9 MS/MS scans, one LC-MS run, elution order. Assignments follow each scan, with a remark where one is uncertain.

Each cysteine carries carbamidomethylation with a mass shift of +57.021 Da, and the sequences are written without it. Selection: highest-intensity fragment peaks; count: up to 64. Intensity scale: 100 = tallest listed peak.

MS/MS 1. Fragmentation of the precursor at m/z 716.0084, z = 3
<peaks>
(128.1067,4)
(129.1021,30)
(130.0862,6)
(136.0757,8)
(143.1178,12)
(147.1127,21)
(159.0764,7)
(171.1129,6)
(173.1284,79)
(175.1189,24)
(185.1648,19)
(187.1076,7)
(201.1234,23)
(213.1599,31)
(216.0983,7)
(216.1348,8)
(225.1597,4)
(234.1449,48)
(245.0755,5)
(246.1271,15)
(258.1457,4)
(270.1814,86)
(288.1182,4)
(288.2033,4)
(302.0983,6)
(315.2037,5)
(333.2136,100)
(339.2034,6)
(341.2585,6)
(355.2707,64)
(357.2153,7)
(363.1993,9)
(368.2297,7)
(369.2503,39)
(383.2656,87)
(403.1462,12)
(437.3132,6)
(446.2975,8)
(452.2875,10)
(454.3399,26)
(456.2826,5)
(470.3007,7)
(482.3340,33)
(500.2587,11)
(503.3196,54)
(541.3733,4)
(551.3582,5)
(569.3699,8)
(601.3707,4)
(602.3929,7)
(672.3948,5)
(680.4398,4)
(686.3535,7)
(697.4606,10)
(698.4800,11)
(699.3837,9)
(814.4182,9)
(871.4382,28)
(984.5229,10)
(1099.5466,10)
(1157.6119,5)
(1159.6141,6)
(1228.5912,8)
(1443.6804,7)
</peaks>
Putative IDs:
- TVTGEDVSQEDLGGASVHSTR at M+1 - 99%
What each peak is: 173.1284 is a2; 871.4382 is y9; 175.1189 is y1; 201.1234 is b2; 500.2587 is y4; 1099.5466 is y11; 984.5229 is y10; 363.1993 is y3; 814.4182 is y8; 1228.5912 is y12; 1443.6804 is y14; 686.3535 is y6

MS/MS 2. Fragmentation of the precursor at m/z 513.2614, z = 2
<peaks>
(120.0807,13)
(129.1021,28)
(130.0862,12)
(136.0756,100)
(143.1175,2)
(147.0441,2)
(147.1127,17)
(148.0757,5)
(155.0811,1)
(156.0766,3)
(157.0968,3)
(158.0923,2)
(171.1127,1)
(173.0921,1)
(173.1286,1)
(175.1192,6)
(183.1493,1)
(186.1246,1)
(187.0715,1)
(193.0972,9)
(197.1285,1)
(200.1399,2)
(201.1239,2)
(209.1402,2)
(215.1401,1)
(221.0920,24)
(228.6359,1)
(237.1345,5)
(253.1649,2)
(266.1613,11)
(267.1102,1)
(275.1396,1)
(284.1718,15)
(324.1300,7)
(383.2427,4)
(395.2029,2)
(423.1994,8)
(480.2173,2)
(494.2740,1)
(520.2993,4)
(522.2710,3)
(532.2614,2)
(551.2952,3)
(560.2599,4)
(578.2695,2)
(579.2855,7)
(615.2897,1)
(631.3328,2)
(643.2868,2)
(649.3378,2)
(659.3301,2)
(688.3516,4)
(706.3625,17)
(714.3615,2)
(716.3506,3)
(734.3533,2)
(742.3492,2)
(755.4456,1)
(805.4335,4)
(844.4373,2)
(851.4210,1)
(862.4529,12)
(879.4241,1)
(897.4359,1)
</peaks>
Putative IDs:
- YGVGEHVHK - 99%
What each peak is: 136.0756 is immonium Y; 129.1021 is y1-H2O; 221.0920 is b2; 706.3625 is y6; 147.1127 is y1; 284.1718 is y2; 130.0862 is y1-NH3; 862.4529 is y8; 266.1613 is y2-H2O; 193.0972 is a2; 423.1994 is VGEH internal; 324.1300 is GEH internal; 237.1345 is HV internal; 805.4335 is y7; 520.2993 is y4; 383.2427 is y3; 688.3516 is y6-H2O; 157.0968 is GV internal; 643.2868 is b6; 844.4373 is y8-H2O; 649.3378 is y5; 742.3492 is b7; 714.3615 is a7; 209.1402 is HV-CO internal; 631.3328 is y5-H2O; 615.2897 is a6; 267.1102 is EH internal; 187.0715 is GE internal

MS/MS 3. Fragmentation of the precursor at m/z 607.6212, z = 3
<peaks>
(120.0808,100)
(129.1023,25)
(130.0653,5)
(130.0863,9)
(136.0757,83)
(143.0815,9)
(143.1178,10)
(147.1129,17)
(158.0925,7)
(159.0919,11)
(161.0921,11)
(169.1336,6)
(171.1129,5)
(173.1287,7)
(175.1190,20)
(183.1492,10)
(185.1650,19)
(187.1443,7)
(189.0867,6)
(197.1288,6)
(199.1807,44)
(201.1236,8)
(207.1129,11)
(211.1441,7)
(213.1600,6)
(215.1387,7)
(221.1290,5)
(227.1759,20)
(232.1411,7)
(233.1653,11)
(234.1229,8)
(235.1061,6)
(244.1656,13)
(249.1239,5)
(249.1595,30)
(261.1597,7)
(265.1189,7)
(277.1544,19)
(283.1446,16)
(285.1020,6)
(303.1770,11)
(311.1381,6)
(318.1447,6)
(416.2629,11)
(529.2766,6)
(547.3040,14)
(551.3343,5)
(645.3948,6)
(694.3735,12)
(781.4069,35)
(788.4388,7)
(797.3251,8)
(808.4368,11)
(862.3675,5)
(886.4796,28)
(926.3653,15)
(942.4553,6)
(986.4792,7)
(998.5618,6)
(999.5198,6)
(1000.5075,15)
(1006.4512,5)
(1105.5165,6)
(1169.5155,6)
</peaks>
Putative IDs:
- M[Oxidation]HPVDSNEISFMLAGR at M+1 - 98%
What each peak is: 120.0808 is immonium F; 781.4069 is y7; 175.1190 is y1; 926.3653 is b8; 547.3040 is y5; 694.3735 is y6; 416.2629 is y4; 303.1770 is y3; 797.3251 is b7; 232.1411 is y2; 158.0925 is y1-NH3; 285.1020 is b2; 862.3675 is b8-CH4SO

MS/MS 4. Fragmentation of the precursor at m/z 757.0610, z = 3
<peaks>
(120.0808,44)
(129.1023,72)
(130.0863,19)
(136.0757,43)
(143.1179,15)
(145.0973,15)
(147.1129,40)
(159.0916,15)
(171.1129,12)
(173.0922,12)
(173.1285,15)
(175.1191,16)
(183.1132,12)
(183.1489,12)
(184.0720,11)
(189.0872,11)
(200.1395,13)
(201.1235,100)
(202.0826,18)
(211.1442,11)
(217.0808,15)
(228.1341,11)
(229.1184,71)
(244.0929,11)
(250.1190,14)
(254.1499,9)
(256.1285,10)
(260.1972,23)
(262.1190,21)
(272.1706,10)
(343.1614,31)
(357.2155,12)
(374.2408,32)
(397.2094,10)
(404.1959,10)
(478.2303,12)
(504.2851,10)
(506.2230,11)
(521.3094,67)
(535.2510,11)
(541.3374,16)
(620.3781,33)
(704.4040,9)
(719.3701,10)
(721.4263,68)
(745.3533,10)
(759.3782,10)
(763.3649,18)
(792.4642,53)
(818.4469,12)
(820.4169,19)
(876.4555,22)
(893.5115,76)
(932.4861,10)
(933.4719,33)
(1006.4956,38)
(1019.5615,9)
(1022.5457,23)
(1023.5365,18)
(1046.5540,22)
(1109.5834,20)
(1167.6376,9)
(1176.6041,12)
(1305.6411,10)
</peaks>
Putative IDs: unknown

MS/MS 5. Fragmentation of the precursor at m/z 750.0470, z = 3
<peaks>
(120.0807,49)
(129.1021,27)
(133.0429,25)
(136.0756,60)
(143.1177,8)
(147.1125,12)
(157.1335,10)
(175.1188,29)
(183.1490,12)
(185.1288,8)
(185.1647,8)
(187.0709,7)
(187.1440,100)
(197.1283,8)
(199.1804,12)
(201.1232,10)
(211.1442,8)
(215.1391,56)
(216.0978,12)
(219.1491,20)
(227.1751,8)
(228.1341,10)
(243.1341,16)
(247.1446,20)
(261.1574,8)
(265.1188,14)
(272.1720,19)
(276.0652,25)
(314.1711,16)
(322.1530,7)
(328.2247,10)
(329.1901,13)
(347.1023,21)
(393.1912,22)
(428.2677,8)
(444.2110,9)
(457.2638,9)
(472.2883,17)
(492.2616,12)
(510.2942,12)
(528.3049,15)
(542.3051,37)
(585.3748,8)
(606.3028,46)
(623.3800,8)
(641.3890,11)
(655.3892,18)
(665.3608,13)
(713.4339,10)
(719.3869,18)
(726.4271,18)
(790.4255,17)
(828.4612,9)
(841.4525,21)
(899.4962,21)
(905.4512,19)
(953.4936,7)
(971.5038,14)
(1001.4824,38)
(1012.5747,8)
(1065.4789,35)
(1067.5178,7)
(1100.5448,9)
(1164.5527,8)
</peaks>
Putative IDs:
- TILEALNTDLVCDAINTAMR[Methyl] - 35%
- something else - 65%
What each peak is: 187.1440 is a2; 215.1391 is b2; 606.3028 is y5; 1065.4789 is y9; 133.0429 is immonium C(cam); 347.1023 is CDA internal; 905.4512 is y8; 719.3869 is y6; 790.4255 is y7; 314.1711 is LEA internal; 528.3049 is b5; 971.5038 is b9; 492.2616 is y4; 510.2942 is b5-H2O; 641.3890 is b6; 328.2247 is b3; 444.2110 is LNTD internal; 457.2638 is b4; 1164.5527 is y10; 197.1283 is b2-H2O; 623.3800 is b6-H2O; 953.4936 is b9-H2O

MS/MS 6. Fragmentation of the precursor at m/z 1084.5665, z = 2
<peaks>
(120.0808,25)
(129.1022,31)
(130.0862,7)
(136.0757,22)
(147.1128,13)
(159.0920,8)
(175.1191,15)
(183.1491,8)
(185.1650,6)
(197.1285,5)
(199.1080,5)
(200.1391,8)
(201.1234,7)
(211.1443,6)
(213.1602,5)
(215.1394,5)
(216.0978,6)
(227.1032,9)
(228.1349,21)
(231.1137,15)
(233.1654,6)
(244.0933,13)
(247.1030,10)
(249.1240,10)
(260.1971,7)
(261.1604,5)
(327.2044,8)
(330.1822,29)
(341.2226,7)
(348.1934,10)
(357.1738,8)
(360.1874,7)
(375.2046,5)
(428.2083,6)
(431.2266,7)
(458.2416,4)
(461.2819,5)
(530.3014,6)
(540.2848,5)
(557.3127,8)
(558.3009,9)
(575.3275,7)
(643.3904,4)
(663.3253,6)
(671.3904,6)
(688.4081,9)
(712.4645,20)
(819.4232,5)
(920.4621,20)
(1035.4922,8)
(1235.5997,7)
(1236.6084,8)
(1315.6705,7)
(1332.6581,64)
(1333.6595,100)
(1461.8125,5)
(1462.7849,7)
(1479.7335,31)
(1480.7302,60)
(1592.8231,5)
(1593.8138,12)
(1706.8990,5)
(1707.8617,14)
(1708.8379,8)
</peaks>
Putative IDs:
- FTVLNIFPSLDTGVCAASVR at M+1 - 99%
What each peak is: 1333.6595 is y13 M+1; 1332.6581 is y13; 1480.7302 is y14 M+1; 1479.7335 is y14; 330.1822 is b3-H2O; 120.0808 is immonium F; 920.4621 is y9; 231.1137 is b2-H2O; 175.1191 is y1; 1593.8138 is y15 M+1; 348.1934 is b3; 249.1240 is b2; 558.3009 is b5-NH3; 688.4081 is b6; 327.2044 is VLN internal; 1236.6084 is y12 M+1; 1035.4922 is y10; 557.3127 is b5-H2O; 341.2226 is LNI internal; 575.3275 is b5; 1235.5997 is y12; 663.3253 is y6; 819.4232 is y8; 1592.8231 is y15; 461.2819 is b4; 375.2046 is NIF internal

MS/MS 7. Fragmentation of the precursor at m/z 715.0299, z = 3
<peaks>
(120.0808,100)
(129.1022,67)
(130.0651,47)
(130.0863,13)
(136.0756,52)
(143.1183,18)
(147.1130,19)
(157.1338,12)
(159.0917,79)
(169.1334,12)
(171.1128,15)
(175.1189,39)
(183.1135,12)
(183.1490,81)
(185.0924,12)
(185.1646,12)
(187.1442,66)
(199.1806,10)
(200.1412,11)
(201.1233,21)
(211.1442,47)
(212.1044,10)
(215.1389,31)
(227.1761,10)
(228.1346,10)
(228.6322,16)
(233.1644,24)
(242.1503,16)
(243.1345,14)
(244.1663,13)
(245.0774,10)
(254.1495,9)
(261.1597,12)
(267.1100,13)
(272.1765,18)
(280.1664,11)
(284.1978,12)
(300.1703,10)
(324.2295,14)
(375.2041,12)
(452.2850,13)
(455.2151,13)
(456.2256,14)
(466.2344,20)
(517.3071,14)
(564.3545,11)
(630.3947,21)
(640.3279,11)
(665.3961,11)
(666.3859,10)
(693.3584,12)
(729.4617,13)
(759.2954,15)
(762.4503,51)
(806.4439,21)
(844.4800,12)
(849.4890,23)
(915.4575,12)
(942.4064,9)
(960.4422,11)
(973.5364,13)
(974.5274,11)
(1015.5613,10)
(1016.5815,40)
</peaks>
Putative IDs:
- HEETFDLSPLEDVIQTLR at M+1 - 90%
What each peak is: 120.0808 is immonium F; 175.1189 is y1; 630.3947 is y5; 759.2954 is b6; 517.3071 is y4; 267.1100 is b2; 729.4617 is y6; 973.5364 is y8; 844.4800 is y7

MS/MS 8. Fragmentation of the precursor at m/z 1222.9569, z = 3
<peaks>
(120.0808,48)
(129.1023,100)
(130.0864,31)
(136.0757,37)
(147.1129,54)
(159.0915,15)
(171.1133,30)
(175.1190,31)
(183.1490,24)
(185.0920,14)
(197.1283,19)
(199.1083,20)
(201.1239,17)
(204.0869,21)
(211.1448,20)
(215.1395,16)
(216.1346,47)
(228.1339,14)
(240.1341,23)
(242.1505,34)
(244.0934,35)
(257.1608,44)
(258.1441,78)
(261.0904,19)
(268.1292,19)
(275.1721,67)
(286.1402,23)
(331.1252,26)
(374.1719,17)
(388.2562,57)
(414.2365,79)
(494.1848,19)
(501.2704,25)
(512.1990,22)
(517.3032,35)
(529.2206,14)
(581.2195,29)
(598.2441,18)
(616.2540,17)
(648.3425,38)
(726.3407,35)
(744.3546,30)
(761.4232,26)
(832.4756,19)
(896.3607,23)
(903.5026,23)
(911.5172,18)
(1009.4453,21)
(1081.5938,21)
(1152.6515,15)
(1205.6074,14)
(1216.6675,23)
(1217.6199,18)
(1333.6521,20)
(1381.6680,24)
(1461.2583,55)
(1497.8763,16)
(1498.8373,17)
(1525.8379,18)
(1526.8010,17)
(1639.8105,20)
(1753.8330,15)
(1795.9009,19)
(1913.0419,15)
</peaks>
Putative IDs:
- QDSPTSKPYTEEFEIPYRPALNVVAALMEIQK at M+2 - 85%
- something else - 15%
What each peak is: 129.1023 is y1-H2O; 414.2365 is PTSK internal; 258.1441 is y2-NH3; 275.1721 is y2; 388.2562 is y3; 1461.2583 is y25++; 147.1129 is y1; 120.0808 is immonium F; 216.1346 is SK internal; 257.1608 is y2-H2O; 648.3425 is y5; 136.0757 is immonium Y; 726.3407 is b7-H2O; 244.0934 is b2; 517.3032 is y4; 242.1505 is IQ internal; 130.0864 is y1-NH3; 744.3546 is b7; 171.1133 is VA internal; 761.4232 is y6; 331.1252 is b3; 183.1490 is IP-CO internal; 1381.6680 is b24++; 903.5026 is y8; 286.1402 is SPT internal; 512.1990 is b5-NH3; 211.1448 is IP internal; 199.1083 is PT internal; 832.4756 is y7; 268.1292 is SPT-H2O internal; 261.0904 is ME internal; 598.2441 is b6-H2O; 616.2540 is b6; 374.1719 is LME internal; 1913.0419 is y17; 228.1339 is LN internal; 529.2206 is b5; 185.0920 is SP internal

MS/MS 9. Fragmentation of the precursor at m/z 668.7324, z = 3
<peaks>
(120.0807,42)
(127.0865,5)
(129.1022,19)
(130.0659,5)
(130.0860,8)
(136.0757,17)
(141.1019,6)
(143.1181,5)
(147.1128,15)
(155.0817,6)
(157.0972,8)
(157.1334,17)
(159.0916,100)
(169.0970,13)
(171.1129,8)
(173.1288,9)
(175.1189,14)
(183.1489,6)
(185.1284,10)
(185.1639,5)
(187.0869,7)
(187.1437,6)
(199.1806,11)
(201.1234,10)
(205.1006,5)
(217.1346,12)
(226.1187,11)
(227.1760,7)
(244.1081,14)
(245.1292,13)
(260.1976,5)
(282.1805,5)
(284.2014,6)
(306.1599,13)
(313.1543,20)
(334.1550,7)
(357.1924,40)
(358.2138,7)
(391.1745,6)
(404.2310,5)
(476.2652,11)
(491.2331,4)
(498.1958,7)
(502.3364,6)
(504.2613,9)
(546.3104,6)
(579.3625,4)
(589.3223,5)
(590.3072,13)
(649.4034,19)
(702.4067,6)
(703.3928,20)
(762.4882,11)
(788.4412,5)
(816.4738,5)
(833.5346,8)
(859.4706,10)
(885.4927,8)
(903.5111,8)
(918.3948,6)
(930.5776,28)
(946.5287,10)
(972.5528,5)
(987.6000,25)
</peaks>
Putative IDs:
- GPHGAAVLLSLGPAIFLTLR at M+1 - 99%
What each peak is: 120.0807 is immonium F; 930.5776 is y8; 987.6000 is y9; 703.3928 is b8; 649.4034 is y5; 175.1189 is y1; 590.3072 is b7; 226.1187 is GPA internal; 762.4882 is y6; 903.5111 is b10; 833.5346 is y7; 885.4927 is b10-H2O; 502.3364 is y4; 155.0817 is b2; 282.1805 is PAI internal; 816.4738 is b9; 127.0865 is a2; 491.2331 is b6

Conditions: Protein cleavage by trypsin. The peptide ions were fragmented by HCD; the mass spectrometer was Q Exactive HF.